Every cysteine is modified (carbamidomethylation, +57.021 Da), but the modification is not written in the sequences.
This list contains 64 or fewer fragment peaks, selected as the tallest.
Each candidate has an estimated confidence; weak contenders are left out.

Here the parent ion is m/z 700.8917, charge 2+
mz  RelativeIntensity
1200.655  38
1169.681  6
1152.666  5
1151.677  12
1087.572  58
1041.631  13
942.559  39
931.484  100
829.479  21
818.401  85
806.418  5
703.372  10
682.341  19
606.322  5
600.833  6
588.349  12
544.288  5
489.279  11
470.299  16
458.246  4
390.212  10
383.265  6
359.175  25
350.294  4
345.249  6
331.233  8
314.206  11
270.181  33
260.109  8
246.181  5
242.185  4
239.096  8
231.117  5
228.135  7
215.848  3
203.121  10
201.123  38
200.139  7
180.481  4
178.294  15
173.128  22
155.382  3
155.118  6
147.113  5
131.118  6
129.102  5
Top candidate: SILK[Formyl]IDDVVNTR - 90%
Modifications: formylation on K4; Bonds covered: 8 of 11; Source protein: T-complex protein 1 subunit delta (Cct4, P80315); Measured neutral mass: 1399.769 Da
Identified fragments: y8 931.484, y7 818.401, y9 1087.572, b2 201.123, y10 1200.655, internal LK[Formyl] 270.181, a2 173.128, b4 470.299, y5 588.349, b3 314.206, y4 489.279, y6 703.372, y3 390.212, y10++ 600.833, internal ILK[Formyl] 383.265, y9++ 544.288, internal LK[Formyl]-CO 242.185

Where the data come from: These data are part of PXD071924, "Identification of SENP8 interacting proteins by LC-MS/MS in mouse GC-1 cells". Source species: Mus musculus. Enzyme: trypsin. Tandem mass spectra were obtained on Orbitrap Fusion Lumos. Multiply charged fragments may be listed at their singly charged m/z, since the data were charge-deconvoluted.